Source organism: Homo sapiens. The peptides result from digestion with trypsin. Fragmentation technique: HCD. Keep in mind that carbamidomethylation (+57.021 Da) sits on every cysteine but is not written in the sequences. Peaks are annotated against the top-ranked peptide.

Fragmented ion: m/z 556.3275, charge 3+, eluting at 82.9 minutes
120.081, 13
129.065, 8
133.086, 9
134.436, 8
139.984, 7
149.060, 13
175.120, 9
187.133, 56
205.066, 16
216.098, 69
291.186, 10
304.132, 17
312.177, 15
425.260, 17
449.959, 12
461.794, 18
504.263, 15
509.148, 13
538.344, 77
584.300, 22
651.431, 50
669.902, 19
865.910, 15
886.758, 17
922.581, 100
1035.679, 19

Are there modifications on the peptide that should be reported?
Yes, record oxidation on M5.

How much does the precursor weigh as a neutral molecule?
Mass (neutral) 1665.961 Da, computed as (m/z − 1.00728) × 3.

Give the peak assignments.
- y1, 175.120
- y2, 312.177
- y3, 425.260
- y4, 538.344
- y5, 651.431
- y8, 922.581
- y8++, 461.794
- y9, 1035.679
- y12++, 669.902
- b2, 216.098
- int GM(+15.99), 205.066
- int GM(+15.99)V, 304.132

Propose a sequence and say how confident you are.
1. TNLGM(+15.99)VLGTLILLHR (near certain)

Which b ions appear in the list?
b2.

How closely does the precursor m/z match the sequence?
The theoretical m/z is 556.3273, which gives an error of +0.4 ppm.

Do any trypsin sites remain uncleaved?
It has none.

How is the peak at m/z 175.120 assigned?
m/z 175.120 is y1: the last residue (R), charge 1+.